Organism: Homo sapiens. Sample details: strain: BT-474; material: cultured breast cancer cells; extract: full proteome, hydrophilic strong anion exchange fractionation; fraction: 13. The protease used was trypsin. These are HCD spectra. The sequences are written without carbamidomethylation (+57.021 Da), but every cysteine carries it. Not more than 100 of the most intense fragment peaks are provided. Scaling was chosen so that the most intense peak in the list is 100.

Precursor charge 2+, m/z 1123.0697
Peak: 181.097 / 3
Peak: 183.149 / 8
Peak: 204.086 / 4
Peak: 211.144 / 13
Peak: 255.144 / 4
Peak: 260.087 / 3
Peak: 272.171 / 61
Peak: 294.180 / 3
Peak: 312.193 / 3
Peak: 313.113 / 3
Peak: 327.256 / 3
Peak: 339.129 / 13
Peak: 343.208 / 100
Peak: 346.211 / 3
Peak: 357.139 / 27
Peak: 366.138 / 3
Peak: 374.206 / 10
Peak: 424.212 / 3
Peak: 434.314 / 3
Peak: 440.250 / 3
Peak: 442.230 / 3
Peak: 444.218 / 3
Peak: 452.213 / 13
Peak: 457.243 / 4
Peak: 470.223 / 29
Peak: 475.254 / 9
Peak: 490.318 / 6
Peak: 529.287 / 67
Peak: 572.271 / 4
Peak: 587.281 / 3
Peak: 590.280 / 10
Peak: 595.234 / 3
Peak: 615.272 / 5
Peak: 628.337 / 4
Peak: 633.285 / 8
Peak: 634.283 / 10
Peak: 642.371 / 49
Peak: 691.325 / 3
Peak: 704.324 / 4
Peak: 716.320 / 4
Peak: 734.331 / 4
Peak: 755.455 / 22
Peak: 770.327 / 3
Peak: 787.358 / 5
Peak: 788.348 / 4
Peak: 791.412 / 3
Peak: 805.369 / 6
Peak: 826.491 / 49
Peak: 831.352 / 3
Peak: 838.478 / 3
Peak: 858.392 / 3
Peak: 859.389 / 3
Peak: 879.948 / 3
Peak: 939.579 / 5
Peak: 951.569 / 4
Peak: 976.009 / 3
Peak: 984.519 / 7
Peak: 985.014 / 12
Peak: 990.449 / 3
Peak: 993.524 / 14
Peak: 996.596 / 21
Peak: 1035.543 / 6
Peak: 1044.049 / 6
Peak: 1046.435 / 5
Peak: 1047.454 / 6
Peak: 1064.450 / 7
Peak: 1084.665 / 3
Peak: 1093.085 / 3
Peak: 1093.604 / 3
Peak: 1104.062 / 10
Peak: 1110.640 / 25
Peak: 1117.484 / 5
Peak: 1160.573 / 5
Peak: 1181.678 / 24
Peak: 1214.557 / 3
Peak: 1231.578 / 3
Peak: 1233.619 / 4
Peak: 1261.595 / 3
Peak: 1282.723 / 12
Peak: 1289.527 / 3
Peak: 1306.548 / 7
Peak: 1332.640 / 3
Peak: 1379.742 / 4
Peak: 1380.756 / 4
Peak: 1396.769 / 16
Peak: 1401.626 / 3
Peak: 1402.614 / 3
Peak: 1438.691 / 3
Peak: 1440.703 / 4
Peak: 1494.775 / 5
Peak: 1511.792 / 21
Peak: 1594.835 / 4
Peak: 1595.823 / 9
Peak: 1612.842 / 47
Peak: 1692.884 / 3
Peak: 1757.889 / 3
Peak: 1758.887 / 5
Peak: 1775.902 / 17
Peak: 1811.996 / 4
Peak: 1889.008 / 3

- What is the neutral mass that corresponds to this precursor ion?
  Mass (neutral) 2244.125 Da, computed as (m/z − 1.00728) × 2.

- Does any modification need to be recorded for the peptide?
  Yes; carbamylation on the N-terminus.

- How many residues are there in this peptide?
  It has 20 residues.

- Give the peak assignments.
  y2 272.171 | y3 343.208 | y4 529.287 | y5 642.371 | y6 755.455 | y7 826.491 | y8 939.579 | y9 996.596 | y10 1110.640 | y11 1181.678 | y12 1282.723 | y13 1396.769 | y14 1511.792 | y15 1612.842 | y16 1775.902 | y18 2+ 993.524 | y19 2+ 1044.049 | b2 260.087 | b3 357.139 | b4 470.223 | b5 633.285 | b6 734.331 | b9 1064.450 | b12 1306.548 | y2-NH3 255.144 | y10-NH3 1093.604 | y13-NH3 1379.742 | y14-NH3 1494.775 | y15-H2O 1594.835 | y15-NH3 1595.823 | y16-H2O 1757.889 | y16-NH3 1758.887 | y16-NH3 2+ 879.948 | y18-H2O 2+ 984.519 | y18-NH3 2+ 985.014 | y19-NH3 2+ 1035.543 | b3-H2O 339.129 | b4-H2O 452.213 | b5-H2O 615.272 | b6-H2O 716.320 | b7-H2O 831.352 | b9-H2O 1046.435 | b10-H2O 1117.484 | b12-NH3 1289.527 | b13-H2O 1401.626 | b13-NH3 1402.614 | a4 442.230 | internal PL-CO 183.149 | internal PL 211.144 | internal TPL-H2O 294.180 | internal TPL 312.193 | internal PLY 374.206 | internal TPLY 475.254 | internal PLYTD 590.280 | internal PLYTDN 704.324 | y13-NH3 isotope 1380.756

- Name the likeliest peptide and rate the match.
  [Carbamyl]-DTPLYTDNTANGIALLWAPR (0.99)